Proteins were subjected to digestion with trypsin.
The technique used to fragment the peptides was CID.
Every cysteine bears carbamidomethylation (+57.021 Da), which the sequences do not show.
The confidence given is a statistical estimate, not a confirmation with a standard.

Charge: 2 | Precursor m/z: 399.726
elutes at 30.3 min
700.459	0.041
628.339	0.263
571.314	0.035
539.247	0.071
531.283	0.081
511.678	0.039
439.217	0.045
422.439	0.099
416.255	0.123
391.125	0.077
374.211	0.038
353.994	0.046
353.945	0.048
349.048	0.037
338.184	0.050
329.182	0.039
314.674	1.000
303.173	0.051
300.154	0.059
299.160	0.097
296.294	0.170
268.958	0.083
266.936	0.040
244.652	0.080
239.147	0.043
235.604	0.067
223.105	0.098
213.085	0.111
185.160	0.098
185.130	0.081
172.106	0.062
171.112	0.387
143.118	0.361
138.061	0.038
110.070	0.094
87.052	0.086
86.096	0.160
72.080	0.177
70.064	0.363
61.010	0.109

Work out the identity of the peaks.
mz,ion
70.064,imm. P
72.080,imm. V
86.096,imm. L/I
143.118,a2
171.112,b2
213.085,int. PD
300.154,int. DLA
303.173,y3
314.674,y6++
416.255,y4
531.283,y5
628.339,y6

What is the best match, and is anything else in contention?
AVPDLAGR 98%

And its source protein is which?
Glutamyl-tRNA(Gln) amidotransferase subunit D (gatD, I3R7J6), residues 112 to 119.

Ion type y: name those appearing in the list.
y3, y4, y5 and y6.

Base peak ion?
The signal at m/z 314.674 is annotated y6++: the last 6 residues (PDLAGR), charge 2+.

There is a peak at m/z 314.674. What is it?
m/z 314.674, ion y6++, the last 6 residues (PDLAGR), charge 2+.